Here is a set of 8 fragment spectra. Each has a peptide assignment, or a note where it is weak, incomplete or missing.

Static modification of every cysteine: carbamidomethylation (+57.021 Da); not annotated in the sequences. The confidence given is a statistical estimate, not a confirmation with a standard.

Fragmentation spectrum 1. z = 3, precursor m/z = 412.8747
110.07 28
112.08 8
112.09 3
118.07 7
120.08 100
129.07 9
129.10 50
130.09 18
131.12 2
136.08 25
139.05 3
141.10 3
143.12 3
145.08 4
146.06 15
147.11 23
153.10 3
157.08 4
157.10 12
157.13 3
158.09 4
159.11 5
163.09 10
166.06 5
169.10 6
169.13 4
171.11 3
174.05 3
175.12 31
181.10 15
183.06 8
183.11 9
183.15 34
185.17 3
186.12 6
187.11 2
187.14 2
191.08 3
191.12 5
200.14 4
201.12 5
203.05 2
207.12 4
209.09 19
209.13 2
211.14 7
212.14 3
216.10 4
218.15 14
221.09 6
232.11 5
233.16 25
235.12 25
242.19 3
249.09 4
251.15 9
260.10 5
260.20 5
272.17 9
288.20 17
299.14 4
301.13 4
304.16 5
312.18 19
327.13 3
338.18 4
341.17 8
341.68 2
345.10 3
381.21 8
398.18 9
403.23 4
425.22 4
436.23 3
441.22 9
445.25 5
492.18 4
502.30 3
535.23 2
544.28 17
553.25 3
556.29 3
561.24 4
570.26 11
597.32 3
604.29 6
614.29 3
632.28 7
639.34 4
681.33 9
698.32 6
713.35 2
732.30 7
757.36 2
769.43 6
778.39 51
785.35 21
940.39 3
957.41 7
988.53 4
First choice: M[Oxidation]TPLPHYYAK
Confidence: 99%
PTMs: oxidation on M1; Calculated mass: 1235.6009 Da; Protein's organism: Spodoptera frugiperda; Order not fixed by the main ion series: M1-T2, P3-L4
Explained peaks: 110.07 -> H immonium, 129.10 -> y1-H2O+, 130.09 -> y1-NH3+, 136.08 -> Y immonium, 147.11 -> y1+, 200.14 -> y2-H2O+, 201.12 -> y2-NH3+, 218.15 -> y2+, 221.09 -> a2+, 249.09 -> b2+, 341.17 -> y5++, 381.21 -> y3+, 441.22 -> b4-H2O+, 445.25 -> internal PLPH, 544.28 -> y4+, 556.29 -> b5+, 561.24 -> internal PHYY, 632.28 -> internal PHYYA, 681.33 -> y5+, 778.39 -> y6+, 988.53 -> y8+

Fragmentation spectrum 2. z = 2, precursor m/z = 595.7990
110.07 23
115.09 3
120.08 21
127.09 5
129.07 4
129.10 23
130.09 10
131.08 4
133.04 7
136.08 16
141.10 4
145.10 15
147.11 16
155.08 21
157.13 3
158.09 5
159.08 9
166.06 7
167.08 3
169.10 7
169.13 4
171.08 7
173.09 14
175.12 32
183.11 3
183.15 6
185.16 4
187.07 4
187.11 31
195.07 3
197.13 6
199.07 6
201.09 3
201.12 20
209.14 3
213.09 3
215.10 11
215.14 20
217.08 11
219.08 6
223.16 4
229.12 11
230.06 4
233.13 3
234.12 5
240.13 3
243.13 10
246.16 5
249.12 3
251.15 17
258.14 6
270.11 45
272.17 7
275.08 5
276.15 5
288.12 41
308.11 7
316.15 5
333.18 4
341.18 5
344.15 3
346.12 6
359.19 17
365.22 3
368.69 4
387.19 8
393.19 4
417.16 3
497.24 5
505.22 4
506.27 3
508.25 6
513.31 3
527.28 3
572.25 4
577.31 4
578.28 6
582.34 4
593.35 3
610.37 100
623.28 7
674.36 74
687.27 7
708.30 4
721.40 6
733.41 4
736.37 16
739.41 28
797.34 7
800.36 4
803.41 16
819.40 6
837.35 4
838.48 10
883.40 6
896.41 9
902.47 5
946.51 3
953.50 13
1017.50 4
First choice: ATDVEPALM[Oxidation]AR with an M+1 precursor
Confidence: 99%
PTMs: oxidation on M9; Calculated mass: 1188.5809 Da; Order not fixed by the main ion series: A1-T2
Explained peaks: 145.10 -> a2+, 155.08 -> b2-H2O+, 158.09 -> y1-NH3+, 173.09 -> b2+, 175.12 -> y1+, 246.16 -> y2+, 270.11 -> b3-H2O+, 288.12 -> b3+, 316.15 -> internal TDV, 344.15 -> internal DVE, 359.19 -> a4+, 387.19 -> b4+, 393.19 -> y3+, 506.27 -> y4+, 513.31 -> y5-CH4SO+, 577.31 -> y5+, 610.37 -> y6-CH4SO+, 674.36 -> y6+, 739.41 -> y7-CH4SO+, 803.41 -> y7+, 838.48 -> y8-CH4SO+, 902.47 -> y8+, 953.50 -> y9-CH4SO+, 1017.50 -> y9+

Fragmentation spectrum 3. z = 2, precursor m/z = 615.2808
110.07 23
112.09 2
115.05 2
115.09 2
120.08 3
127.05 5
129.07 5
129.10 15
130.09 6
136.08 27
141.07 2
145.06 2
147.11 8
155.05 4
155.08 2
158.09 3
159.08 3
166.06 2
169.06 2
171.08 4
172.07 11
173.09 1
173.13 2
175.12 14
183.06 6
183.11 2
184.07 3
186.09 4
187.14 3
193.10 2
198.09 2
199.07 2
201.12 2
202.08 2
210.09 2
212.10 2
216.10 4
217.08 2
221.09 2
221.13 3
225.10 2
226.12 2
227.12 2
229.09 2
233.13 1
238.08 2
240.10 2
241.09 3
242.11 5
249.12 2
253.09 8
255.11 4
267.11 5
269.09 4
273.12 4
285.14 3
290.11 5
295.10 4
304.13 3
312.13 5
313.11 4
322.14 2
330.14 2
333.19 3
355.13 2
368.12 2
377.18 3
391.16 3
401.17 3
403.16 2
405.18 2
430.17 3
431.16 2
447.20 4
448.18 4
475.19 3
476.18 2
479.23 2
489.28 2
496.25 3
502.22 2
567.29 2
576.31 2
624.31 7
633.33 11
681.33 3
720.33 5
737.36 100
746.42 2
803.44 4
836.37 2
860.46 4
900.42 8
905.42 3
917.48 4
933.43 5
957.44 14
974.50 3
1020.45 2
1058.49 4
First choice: GNTGYP[Oxidation]GAYGTR
Confidence: 90%
PTMs: oxidation on P6; Calculated mass: 1228.5473 Da; Protein's organism: Spodoptera frugiperda; Order not fixed by the main ion series: G1-N2, G10-T11
Explained peaks: 112.09 -> R-NH3 immonium, 129.07 -> internal GA, 136.08 -> Y immonium, 141.07 -> internal TG-H2O, 155.05 -> b2-NH3+, 158.09 -> y1-NH3+, 159.08 -> internal TG, 171.08 -> internal P[Oxidation]G, 172.07 -> b2+, 175.12 -> y1+, 193.10 -> internal GY-CO, 198.09 -> internal NT-H2O, 216.10 -> internal NT, 221.09 -> internal GY, 242.11 -> internal P[Oxidation]GA, 255.11 -> b3-H2O+, 273.12 -> b3+, 304.13 -> internal TGY-H2O, 312.13 -> b4-H2O+, 313.11 -> b4-NH3+, 322.14 -> internal TGY, 330.14 -> b4+, 333.19 -> y3+, 391.16 -> internal GYP[Oxidation]G, 405.18 -> internal YP[Oxidation]GA, 475.19 -> b5-H2O+, 476.18 -> b5-NH3+, 479.23 -> y9++, 496.25 -> y4+, 567.29 -> y5+, 624.31 -> y6+, 720.33 -> y7-NH3+, 737.36 -> y7+, 900.42 -> y8+, 957.44 -> y9+, 1058.49 -> y10+

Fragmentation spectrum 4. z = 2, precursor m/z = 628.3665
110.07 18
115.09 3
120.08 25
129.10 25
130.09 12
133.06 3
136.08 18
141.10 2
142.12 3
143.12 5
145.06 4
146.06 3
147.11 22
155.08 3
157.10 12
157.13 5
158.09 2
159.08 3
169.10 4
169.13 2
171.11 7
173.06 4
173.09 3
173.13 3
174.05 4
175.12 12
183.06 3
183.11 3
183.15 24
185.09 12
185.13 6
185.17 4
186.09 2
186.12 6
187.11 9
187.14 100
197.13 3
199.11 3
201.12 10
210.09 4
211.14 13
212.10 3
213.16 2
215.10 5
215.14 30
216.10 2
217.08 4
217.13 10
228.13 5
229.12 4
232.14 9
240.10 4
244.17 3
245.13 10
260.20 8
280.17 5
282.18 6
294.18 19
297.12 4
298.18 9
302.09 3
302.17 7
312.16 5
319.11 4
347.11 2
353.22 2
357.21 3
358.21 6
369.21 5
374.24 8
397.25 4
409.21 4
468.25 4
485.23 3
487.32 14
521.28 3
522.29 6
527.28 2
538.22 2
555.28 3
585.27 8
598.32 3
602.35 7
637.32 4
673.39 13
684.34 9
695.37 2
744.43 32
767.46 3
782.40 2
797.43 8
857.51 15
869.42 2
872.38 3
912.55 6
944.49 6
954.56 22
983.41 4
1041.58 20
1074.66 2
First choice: TISPLAADLNLK
Confidence: 99%
PTMs: none; Calculated mass: 1254.7184 Da; Order not fixed by the main ion series: T1-I2
Explained peaks: 129.10 -> y1-H2O+, 130.09 -> y1-NH3+, 147.11 -> y1+, 187.14 -> a2+, 197.13 -> b2-H2O+, 215.14 -> b2+, 260.20 -> y2+, 280.17 -> internal ISP-H2O, 282.18 -> internal PLA, 298.18 -> internal ISP, 302.17 -> b3+, 353.22 -> internal PLAA, 357.21 -> y3-NH3+, 369.21 -> internal SPLA, 374.24 -> y3+, 487.32 -> y4+, 602.35 -> y5+, 673.39 -> y6+, 744.43 -> y7+, 857.51 -> y8+, 954.56 -> y9+

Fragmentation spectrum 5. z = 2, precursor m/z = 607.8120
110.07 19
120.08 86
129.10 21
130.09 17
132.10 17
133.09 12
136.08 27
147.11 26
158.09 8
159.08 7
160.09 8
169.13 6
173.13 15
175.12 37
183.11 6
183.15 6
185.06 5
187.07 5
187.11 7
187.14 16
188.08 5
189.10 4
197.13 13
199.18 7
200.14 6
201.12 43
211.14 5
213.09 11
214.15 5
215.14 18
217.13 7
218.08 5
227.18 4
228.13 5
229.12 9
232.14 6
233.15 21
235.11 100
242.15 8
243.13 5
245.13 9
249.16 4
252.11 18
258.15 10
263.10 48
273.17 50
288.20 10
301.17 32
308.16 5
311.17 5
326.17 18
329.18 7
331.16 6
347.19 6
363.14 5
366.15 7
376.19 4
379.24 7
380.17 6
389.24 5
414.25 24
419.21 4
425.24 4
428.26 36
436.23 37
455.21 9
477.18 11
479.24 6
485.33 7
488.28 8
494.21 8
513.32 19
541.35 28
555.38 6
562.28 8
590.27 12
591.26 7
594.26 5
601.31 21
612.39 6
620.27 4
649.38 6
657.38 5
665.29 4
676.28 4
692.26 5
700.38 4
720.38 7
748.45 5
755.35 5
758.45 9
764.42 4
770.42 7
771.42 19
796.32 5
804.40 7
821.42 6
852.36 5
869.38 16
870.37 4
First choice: N[Deamidated]FIQNHNLTL
Confidence: 75%
Explained peaks: 110.07 -> H immonium, 120.08 -> F immonium, 132.10 -> y1+, 215.14 -> y2-H2O+, 233.15 -> y2+, 235.11 -> a2+, 263.10 -> b2+, 311.17 -> internal NLT-H2O, 329.18 -> internal NLT, 347.19 -> y6-H2O++, 366.15 -> internal NHN, 376.19 -> b3+, 380.17 -> internal QNH, 479.24 -> internal NHNL, 494.21 -> internal QNHN, 755.35 -> b6+, 821.42 -> y7-H2O+, 852.36 -> b7-NH3+, 869.38 -> b7+

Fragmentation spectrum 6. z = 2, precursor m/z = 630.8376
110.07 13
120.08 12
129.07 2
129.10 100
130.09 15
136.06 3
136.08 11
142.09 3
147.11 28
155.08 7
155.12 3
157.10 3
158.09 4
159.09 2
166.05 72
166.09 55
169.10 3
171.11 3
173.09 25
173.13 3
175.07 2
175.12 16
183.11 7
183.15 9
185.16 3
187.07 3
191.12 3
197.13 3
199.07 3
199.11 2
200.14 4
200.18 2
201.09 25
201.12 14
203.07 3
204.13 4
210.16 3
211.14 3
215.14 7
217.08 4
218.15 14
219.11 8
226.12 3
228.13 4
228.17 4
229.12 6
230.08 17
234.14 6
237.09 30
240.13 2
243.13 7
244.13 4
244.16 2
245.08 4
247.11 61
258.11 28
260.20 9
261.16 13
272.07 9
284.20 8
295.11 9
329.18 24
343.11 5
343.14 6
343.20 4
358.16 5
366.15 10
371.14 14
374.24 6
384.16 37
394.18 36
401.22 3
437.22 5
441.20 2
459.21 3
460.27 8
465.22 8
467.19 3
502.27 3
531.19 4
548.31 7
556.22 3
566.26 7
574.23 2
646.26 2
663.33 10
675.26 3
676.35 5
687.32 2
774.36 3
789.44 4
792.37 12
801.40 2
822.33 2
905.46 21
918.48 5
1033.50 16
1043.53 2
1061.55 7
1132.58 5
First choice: KVN[Deamidated]EISELEAK
Confidence: 99%
PTMs: deamidation on N3; Calculated mass: 1259.6609 Da; Protein's organism: Spodoptera frugiperda; Order not fixed by the main ion series: S6-E7, L8-E9
Explained peaks: 129.10 -> y1-H2O+, 130.09 -> y1-NH3+, 147.11 -> y1+, 200.14 -> y2-H2O+, 200.18 -> a2+, 201.12 -> y2-NH3+, 210.16 -> b2-H2O+, 211.14 -> b2-NH3+, 218.15 -> y2+, 228.17 -> b2+, 329.18 -> y3-H2O+, 343.20 -> b3+, 460.27 -> y4+, 676.35 -> y6+, 789.44 -> y7+, 801.40 -> b7+, 918.48 -> y8+, 1033.50 -> y9+, 1043.53 -> b9+, 1132.58 -> y10+

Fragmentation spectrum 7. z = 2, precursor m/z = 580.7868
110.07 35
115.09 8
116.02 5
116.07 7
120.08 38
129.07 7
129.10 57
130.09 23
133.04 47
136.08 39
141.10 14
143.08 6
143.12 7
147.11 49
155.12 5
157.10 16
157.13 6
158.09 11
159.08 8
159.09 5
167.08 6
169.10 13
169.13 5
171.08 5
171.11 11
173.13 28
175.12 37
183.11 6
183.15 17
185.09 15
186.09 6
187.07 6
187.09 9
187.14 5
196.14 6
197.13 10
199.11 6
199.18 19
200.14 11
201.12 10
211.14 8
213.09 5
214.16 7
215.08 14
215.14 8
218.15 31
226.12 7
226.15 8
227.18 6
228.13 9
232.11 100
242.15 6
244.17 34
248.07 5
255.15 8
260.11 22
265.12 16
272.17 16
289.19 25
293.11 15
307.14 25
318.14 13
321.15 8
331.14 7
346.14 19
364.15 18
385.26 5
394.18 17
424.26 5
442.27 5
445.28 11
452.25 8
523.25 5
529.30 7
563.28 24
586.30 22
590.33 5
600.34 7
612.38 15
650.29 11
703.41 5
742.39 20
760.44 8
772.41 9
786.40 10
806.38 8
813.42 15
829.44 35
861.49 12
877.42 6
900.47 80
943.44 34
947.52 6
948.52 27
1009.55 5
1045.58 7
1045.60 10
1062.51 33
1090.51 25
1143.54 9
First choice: CVAGCGGLLPR with an M+1 precursor
Confidence: 90%
PTMs: only the fixed ones; Calculated mass: 1158.5638 Da; Order not fixed by the main ion series: C1-V2, G6-L8
Explained peaks: 133.04 -> a1+, 158.09 -> y1-NH3+, 175.12 -> y1+, 228.13 -> internal VAG, 232.11 -> a2+, 255.15 -> y2-NH3+, 260.11 -> b2+, 272.17 -> y2+, 331.14 -> b3+, 385.26 -> y3+, 612.38 -> y6+, 772.41 -> y7+, 829.44 -> y8+, 900.47 -> y9+

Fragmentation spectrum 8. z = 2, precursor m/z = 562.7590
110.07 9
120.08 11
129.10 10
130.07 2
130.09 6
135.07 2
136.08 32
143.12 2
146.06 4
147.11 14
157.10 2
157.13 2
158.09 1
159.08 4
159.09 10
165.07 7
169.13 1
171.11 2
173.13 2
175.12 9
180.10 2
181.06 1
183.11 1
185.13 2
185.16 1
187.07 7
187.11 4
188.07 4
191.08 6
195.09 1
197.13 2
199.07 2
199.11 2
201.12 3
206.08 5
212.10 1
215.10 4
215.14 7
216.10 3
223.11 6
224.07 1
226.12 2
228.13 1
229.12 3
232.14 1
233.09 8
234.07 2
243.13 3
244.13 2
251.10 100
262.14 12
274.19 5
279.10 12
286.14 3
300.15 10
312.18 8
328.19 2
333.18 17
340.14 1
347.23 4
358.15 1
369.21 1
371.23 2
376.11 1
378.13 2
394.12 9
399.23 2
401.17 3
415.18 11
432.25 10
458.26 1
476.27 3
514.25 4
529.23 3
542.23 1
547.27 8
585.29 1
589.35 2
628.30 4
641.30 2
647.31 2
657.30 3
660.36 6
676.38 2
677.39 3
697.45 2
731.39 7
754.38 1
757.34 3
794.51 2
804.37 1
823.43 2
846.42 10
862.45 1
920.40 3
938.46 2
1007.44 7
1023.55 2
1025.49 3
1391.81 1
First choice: DYDALDVAN[Deamidated]K
Confidence: 99%
PTMs: deamidation on N9; Calculated mass: 1123.5033 Da; Protein's organism: Spodoptera frugiperda; Order not fixed by the main ion series: D1-Y2
Explained peaks: 129.10 -> y1-H2O+, 130.09 -> y1-NH3+, 136.08 -> Y immonium, 143.12 -> internal VA-CO, 147.11 -> y1+, 157.13 -> internal AL-CO, 159.08 -> internal DA-CO, 171.11 -> internal VA, 185.13 -> internal AL, 187.07 -> internal DA, 187.11 -> internal DV-CO, 201.12 -> internal LD-CO, 215.10 -> internal DV, 229.12 -> internal LD, 244.13 -> y2-H2O+, 251.10 -> a2+, 262.14 -> y2+, 279.10 -> b2+, 286.14 -> internal DVA, 300.15 -> internal DAL, 328.19 -> internal LDV, 333.18 -> y3+, 376.11 -> b3-H2O+, 394.12 -> b3+, 401.17 -> internal DVAN[Deamidated], 415.18 -> internal DALD, 432.25 -> y4+, 547.27 -> y5+, 660.36 -> y6+, 731.39 -> y7+, 846.42 -> y8+

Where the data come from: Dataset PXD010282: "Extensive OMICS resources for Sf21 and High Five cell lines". Organisms in this study: Spodoptera frugiperda and Trichoplusia ni. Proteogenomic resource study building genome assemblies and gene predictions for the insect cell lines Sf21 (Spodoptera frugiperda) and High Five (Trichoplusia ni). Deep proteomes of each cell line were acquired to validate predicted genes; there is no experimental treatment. The protease here was trypsin. Fragment m/z values are singly charged equivalents where a charge could be assigned, and as recorded otherwise.